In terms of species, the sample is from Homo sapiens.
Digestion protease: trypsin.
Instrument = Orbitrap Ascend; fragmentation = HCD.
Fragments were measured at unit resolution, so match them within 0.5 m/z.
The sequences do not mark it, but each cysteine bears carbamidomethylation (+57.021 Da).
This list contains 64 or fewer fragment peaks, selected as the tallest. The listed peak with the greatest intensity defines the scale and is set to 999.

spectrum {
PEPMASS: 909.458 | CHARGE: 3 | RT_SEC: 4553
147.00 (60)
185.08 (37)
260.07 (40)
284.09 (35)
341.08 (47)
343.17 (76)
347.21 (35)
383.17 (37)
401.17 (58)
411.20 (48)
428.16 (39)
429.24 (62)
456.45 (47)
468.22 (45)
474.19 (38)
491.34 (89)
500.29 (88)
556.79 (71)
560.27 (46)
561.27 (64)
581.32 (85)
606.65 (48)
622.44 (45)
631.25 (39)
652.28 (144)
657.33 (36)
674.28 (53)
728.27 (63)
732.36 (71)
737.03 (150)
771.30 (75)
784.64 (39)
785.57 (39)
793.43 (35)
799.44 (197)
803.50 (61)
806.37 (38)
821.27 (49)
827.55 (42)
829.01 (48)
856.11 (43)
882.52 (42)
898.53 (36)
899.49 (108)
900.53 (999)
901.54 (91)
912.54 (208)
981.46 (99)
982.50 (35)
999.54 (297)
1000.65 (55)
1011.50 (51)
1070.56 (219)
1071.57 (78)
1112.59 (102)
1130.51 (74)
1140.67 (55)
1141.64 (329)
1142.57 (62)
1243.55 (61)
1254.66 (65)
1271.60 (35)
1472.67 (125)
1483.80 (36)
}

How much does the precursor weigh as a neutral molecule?
2725.352 Da, from (m/z − 1.00728) × 3.

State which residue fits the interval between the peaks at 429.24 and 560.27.
Difference 131.03, in line with methionine (M) (residue mass 131.04).

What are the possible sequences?
HSQDLAFLSMLNDIAAVPATAMPFR(+10.01) (confident, 99%)

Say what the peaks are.
185.08 → y1+
429.24 → y3+
560.27 → y4+
631.25 → y5+
732.36 → y6+
803.50 → y7+
900.53 → y8+
1070.56 → y10+
1141.64 → y11+
1254.66 → y12+
1483.80 → y14+
468.22 → b4+
581.32 → b5+
652.28 → b6+
912.54 → b8+
1130.51 → b10+
1243.55 → b11+
622.44 → b11++
1472.67 → b13+
737.03 → b13++
793.43 → b14++
829.01 → b15++
1271.60 → b24++
411.20 → y3-H2O+
882.52 → y8-H2O+
981.46 → b9-H2O+
1112.59 → b10-H2O+
1140.67 → b22-H2O++
491.34 → b9-H2O++ or y9-H2O++
500.29 → b9++ or y9++
999.54 → y9+ or b9+
901.54 → y8+ M+1
1071.57 → y10+ M+1
1142.57 → y11+ M+1

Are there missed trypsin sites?
Zero.

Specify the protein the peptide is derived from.
Fatty acid synthase (FASN, P49327), residues 444 to 468.

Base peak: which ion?
The peak at m/z 900.53 is assigned to y8+, which represents the last 8 residues (PATAMPFR), charge 1+.

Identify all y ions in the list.
y1, y3, y4, y5, y6, y7, y8, y10, y11, y12 and y14.